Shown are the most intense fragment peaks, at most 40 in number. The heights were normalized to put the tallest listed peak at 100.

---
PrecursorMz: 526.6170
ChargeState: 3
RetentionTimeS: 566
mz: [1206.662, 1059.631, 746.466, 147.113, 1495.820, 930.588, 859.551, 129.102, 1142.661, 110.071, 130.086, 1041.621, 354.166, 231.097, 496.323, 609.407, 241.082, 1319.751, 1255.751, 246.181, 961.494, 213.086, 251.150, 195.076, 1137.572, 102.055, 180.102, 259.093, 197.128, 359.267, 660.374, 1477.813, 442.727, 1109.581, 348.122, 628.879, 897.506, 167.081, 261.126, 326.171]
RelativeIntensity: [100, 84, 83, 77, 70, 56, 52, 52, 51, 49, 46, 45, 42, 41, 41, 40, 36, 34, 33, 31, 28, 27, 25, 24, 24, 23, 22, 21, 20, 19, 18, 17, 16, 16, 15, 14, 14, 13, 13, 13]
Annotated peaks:
  102.055 a1
  110.071 immonium H
  129.102 y1-H2O
  130.086 y1-NH3
  147.113 y1
  231.097 a2
  241.082 b2-H2O
  246.181 y2
  251.150 LH internal
  259.093 b2
  261.126 LM(ox) internal
  348.122 M(ox)EA internal
  354.166 b3-H2O
  359.267 y3
  496.323 y4
  609.407 y5
  660.374 y11²⁺
  746.466 y6
  859.551 y7
  930.588 y8
  1041.621 y9-H2O
  1059.631 y9
  1142.661 y10-CH4SO
  1206.662 y10
  1255.751 y11-CH4SO
  1319.751 y11
Sequences that fit:
  EELM(ox)EALHLHLVK	firm
Modifications: oxidation on M4 | Molecular formula: C70H116N18O21S | Calculated monoisotopic mass: 1576.8283 Da | Bond coverage: 11 of 12 | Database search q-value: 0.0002 | Precursor neutral mass: 1576.829 Da

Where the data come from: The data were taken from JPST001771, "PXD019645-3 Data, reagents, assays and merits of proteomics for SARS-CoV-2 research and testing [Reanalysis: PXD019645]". Conditions of this sample: material: cells. Proteins were cut into peptides with trypsin. Tandem mass spectra were obtained on Orbitrap Fusion Lumos.